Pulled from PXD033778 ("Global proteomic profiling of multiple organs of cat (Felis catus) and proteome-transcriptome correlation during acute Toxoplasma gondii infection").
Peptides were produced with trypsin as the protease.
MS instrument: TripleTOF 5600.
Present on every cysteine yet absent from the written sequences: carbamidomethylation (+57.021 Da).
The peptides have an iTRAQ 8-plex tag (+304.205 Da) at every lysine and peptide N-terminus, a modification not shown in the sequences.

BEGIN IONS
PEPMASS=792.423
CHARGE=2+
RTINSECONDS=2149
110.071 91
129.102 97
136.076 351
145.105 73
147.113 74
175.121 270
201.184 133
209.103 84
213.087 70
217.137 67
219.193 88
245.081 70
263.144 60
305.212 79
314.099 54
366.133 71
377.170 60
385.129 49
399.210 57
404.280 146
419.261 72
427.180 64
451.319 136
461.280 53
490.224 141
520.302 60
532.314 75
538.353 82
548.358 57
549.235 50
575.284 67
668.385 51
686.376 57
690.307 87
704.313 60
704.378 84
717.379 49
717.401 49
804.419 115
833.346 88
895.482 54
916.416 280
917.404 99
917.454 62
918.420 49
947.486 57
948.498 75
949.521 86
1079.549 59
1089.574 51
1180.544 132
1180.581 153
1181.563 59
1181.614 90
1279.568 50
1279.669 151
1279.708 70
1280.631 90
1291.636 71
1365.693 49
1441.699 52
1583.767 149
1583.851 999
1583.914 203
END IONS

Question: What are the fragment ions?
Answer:
136.076 → imm Y
175.121 → y1
305.212 → tag ion
404.280 → b1
490.224 → y4
668.385 → b3
1079.549 → y9
1180.581 → y10
1583.851 → parent

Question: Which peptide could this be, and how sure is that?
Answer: VTYVVLDEADR
Assignment confidence: 90%